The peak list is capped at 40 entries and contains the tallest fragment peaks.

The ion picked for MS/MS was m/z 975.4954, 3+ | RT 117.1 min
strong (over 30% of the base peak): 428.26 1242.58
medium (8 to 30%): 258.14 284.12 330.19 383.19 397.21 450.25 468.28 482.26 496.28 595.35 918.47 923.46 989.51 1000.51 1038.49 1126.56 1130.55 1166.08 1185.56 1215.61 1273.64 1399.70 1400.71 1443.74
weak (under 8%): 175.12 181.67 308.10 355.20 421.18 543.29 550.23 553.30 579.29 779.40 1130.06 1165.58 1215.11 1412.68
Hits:
  LPDAVVAC(+57.02)VGGGSNAIGIFHAFLDDPGVR	0.90
Mods: carbamidomethylation on C8
Chemical formula: C130H202N36O39S
Monoisotopic mass: 2923.4651 Da
Precursor error: -0.2 ppm
Intensity explained: 62%
Backbone bonds with an ion: 13 of 28
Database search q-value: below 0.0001
Protein match: Tryptophan synthase beta chain (trpB, P9WFX9)
Taxon: Mycobacterium tuberculosis
Explained peaks:
- y4, 428.26
- internal PDA, 284.12
- a5, 468.28
- internal PDAV, 383.19
- b5, 496.28
- b4, 397.21
- y24^2 iso1, 1215.61
- y23^2 iso1, 1166.08
- y20^2, 1000.51
- y10, 1126.56
- y9, 989.51
- internal PDAVV, 482.26
- y11, 1273.64
- b6, 595.35
- y13, 1443.74
- y22^2 iso1, 1130.55
- y8, 918.47
- y5, 543.29
- y23^2, 1165.58
- internal PDAVVA, 553.30
- y1, 175.12
- y24^2, 1215.11
- y22^2, 1130.06
Another precursor seems to contribute: SVAIAPAELEGAFEEGIGFDGSSIEGFAR (3+, m/z 976.14): b3 258.14, y4 450.25, y5 579.29, y7 779.40, y9 923.46, y10 1038.49, y11 1185.56, y12 1242.58, y14 1412.68

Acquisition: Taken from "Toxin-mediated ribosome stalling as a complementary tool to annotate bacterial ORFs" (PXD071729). Organism: Mycobacterium tuberculosis H37Rv. Proteins were proteolysed with trypsin. These spectra were measured on Orbitrap Eclipse.